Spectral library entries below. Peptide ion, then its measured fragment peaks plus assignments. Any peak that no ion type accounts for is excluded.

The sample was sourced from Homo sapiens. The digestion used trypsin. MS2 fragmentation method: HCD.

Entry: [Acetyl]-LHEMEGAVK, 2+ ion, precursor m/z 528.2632
110.07 (41%) immonium H
128.11 (63%) a1
129.10 (64%) y1-18
130.09 (72%) y1-17
147.11 (80%) y1
187.07 (10%) int EG
228.17 (8%) y2-18
233.10 (6%) int EM-28
239.11 (9%) int HE-28
240.10 (6%) int EGA-18
243.08 (8%) int EM-18
246.18 (41%) y2
249.10 (7%) int HE-18
258.11 (9%) int EGA
261.09 (7%) int EM
265.17 (27%) a2
267.11 (33%) int HE
275.15 (65%) b2-18
293.16 (32%) b2
317.22 (10%) y3
318.11 (9%) int MEG
357.18 (10%) int EGAV
374.24 (38%) y4
389.15 (14%) int MEGA
398.15 (6%) int HEM
404.19 (37%) b3-18
422.21 (10%) b3
450.72 (78%) y8^2+
503.28 (14%) y5
519.26 (11%) prec-18^2+
535.24 (11%) b4-18
553.25 (8%) b4
634.32 (46%) y6
664.28 (11%) b5-18
721.30 (28%) b6-18
739.31 (16%) b6
745.36 (20%) y7-18
763.37 (100%) y7
792.34 (28%) b7-18
900.42 (27%) y8
Confidence in the match: near certain

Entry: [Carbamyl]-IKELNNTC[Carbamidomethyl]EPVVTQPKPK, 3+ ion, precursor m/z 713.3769
102.05 (18%) immonium E
129.10 (87%) a1
133.04 (15%) immonium C(cam)
147.11 (9%) y1
157.10 (13%) b1
169.13 (29%) int PV-28
197.13 (20%) int PV
226.15 (37%) y2-18
227.10 (9%) int EP
244.16 (33%) y2
262.08 (11%) int TC[Carbamidomethyl]
290.08 (12%) int C[Carbamidomethyl]E
296.19 (5%) int PVV
428.73 (13%) b7^2+
469.31 (43%) y4
497.31 (62%) y9^2+
527.32 (12%) b4
698.42 (44%) y6
755.39 (5%) b6
797.49 (61%) y7
839.42 (5%) b7-17
896.54 (14%) y8
927.46 (5%) y16^2+
993.60 (100%) y9
1122.64 (16%) y10
1145.52 (21%) b9
1282.67 (8%) y11
Confidence in the match: near certain